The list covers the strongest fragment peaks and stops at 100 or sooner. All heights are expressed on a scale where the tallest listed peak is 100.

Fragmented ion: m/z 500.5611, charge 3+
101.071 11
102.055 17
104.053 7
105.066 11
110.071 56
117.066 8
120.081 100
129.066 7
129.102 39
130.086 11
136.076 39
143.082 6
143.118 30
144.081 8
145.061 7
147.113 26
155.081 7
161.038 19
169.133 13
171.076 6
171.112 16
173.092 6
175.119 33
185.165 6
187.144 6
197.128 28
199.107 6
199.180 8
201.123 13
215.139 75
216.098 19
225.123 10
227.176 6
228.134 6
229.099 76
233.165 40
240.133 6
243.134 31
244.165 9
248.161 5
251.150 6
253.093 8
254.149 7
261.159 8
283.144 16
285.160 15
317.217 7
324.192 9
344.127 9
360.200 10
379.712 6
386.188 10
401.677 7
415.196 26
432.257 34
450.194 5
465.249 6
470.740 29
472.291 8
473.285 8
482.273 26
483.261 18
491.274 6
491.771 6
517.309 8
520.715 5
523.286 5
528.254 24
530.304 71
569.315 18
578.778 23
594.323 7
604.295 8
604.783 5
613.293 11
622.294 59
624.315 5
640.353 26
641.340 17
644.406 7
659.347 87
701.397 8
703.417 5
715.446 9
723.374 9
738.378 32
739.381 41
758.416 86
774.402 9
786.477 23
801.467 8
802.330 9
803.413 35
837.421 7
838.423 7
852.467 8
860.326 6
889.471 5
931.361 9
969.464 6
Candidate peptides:
- C(pyrocam)ISTDHYAHGSLR, 0.75
Measured neutral mass: 1498.661 Da
Peak labels: 175.119 = y1, 432.257 = y4, 569.315 = y5, 285.160 = y5^2+, 640.353 = y6, 803.413 = y7, 470.740 = y8^2+, 528.254 = y9^2+, 578.778 = y10^2+, 386.188 = y10^3+, 622.294 = y11^2+, 415.196 = y11^3+, 344.127 = b3, 860.326 = b7, 931.361 = b8, 613.293 = y11-H2O^2+, 229.099 = a2, 110.071 = imm H, 136.076 = imm Y

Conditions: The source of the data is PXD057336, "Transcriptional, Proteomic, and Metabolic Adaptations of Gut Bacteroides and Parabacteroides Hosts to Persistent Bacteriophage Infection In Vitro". Enzyme: trypsin. The instrument in this experiment was Orbitrap Exploris 480; ions were fragmented by HCD.